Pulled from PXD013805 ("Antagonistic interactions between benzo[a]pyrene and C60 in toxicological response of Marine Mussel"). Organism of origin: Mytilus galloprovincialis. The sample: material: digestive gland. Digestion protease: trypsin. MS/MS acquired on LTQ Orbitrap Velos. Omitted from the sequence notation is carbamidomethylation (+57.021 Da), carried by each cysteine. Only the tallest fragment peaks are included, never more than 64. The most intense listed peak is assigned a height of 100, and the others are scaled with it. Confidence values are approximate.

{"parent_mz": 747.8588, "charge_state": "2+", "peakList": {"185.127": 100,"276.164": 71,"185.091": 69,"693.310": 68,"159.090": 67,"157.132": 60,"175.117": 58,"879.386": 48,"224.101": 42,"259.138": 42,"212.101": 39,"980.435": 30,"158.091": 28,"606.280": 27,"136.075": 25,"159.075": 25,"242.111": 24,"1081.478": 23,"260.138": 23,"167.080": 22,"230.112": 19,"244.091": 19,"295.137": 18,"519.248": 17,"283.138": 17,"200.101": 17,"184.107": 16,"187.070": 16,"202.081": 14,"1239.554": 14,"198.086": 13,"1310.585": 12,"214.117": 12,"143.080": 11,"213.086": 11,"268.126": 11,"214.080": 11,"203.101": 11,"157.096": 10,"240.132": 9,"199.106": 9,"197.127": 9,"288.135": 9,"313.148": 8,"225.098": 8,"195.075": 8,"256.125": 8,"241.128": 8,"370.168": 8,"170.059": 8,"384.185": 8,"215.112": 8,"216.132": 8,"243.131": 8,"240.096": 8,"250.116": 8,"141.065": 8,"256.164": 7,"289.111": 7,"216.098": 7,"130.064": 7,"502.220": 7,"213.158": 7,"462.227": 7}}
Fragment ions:
- 141.065: GT-H2O internal
- 143.080: AA internal
- 157.132: a2
- 158.091: y1-NH3
- 159.075: GT internal
- 159.090: imm. W
- 175.117: y1
- 185.091: TT-H2O internal
- 185.127: b2
- 187.070: GE internal
- 200.101: AAG internal
- 202.081: SGG internal
- 203.101: TT internal
- 212.101: AGT-H2O internal
- 230.112: AGT internal
- 244.091: GGE internal
- 256.164: b3
- 259.138: y2-NH3
- 276.164: y2
- 289.111: SSGG internal
- 462.227: y4
- 502.220: y5-NH3
- 519.248: y5
- 606.280: y6
- 693.310: y7
- 879.386: y8
- 980.435: y9
- 1081.478: y10
- 1239.554: y12
- 1310.585: y13
Candidate sequences:
1. IAAGTTTWSSGGETR (prob. 99%)
Mods: none
Elemental formula: C62H99N19O24
Calculated monoisotopic mass: 1493.7110 Da
Mass error: -5.3 ppm
Bonds covered: 11 of 14
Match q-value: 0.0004
Precursor neutral mass: 1493.703 Da
Residues the ladder does not order: I1-A2, G4-T5, G12-E13